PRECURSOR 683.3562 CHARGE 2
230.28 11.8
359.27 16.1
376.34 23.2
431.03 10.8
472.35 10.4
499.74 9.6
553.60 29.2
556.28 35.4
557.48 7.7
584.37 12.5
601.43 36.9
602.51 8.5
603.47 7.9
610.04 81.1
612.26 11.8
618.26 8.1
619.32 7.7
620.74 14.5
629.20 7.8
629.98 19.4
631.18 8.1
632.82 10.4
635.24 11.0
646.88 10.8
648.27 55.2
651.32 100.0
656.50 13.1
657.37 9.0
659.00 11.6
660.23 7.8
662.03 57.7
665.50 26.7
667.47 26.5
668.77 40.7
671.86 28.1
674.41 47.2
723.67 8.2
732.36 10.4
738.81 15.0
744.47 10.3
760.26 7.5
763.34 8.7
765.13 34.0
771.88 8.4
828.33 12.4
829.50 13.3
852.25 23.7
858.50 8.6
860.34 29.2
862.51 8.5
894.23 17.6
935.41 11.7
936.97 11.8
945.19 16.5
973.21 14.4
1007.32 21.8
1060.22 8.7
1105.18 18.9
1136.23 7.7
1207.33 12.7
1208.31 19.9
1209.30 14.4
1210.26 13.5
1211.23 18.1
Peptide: [TMT6plex]-ELEMQISMR 99%
PTMs: a TMT 6/10/11-plex tag on the N-terminus
Monoisotopic mass: 1364.6995 Da
Cleavages seen: 6 of 8
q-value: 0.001
Source protein: Protein RUFY3 (RUFY3, Q7L099)
Protein positions: 362-370
Protein's organism: Homo sapiens
Neutral mass: 1364.698 Da
Order not shown by the fragments: S7-R9
Fragment ions: 765.13 [y6], 894.23 [y7], 1007.32 [y8], 359.27 [b1], 472.35 [b2], 601.43 [b3], 732.36 [b4], 860.34 [b5], 973.21 [b6], 674.41 [prec-H2O^2], 602.51 [b3 iso1]

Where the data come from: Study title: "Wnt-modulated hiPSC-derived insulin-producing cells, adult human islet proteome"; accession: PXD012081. Species sampled: Homo sapiens. Cleaved with trypsin. Instrument = Orbitrap Fusion; fragmentation = CID. Fragment tolerance: 0.5 m/z.